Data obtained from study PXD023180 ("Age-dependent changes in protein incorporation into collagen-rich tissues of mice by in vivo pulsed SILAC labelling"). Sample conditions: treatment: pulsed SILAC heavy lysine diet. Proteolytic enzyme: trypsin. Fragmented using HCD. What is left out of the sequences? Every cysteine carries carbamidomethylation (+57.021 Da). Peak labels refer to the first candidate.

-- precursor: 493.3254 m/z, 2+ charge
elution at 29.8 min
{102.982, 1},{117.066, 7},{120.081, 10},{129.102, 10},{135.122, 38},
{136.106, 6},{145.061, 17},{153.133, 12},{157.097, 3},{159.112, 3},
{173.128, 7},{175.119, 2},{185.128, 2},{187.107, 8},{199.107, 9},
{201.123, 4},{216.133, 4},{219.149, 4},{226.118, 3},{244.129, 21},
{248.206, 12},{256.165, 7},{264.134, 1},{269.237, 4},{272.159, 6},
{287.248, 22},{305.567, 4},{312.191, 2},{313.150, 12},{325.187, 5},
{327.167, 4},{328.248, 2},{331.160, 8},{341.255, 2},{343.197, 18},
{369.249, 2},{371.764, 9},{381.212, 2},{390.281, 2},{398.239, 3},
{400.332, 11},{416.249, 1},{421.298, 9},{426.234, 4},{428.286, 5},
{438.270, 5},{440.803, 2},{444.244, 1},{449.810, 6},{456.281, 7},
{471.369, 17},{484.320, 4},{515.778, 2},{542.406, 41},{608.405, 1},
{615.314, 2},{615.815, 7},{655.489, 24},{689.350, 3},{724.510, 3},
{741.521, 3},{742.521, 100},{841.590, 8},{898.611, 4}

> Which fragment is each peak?
153.133 [y1]; 287.248 [y2]; 400.332 [y3]; 471.369 [y4]; 542.406 [y5]; 655.489 [y6]; 328.248 [y6^2]; 742.521 [y7]; 371.764 [y7^2]; 841.590 [y8]; 421.298 [y8^2]; 898.611 [y9]; 449.810 [y9^2]; 145.061 [b2]; 244.129 [b3]; 331.160 [b4]; 444.244 [b5]; 135.122 [y1-18]; 136.106 [y1-17]; 269.237 [y2-18]; 724.510 [y7-18]; 440.803 [y9-18^2]; 226.118 [b3-18]; 313.150 [b4-18]; 426.234 [b5-18]; 117.066 [a2]; 216.133 [a3]; 416.249 [a5]; 484.320 [precursor-18^2]; 129.102 [int GV-28]; 157.097 [int GV]; 159.112 [int VS-28]; 173.128 [int SL-28]; 185.128 [int LA]; 187.107 [int VS]; 201.123 [int SL]; 248.206 [int LK[+6.0201]]; 256.165 [int LAA]; 272.159 [int SLA]; 343.197 [int SLAA]; 369.249 [int LAAL]; 390.281 [int AALK[+6.0201]]

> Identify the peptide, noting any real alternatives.
SGVSLAALK[+6.0201]K[+6.0201], 0.99

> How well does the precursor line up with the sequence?
The m/z calculates to 493.3258, so the error is -0.8 ppm.

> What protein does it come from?
Histone H1.2 (H1-2, P15864), residues 55 to 64 (shared; other genes: 3).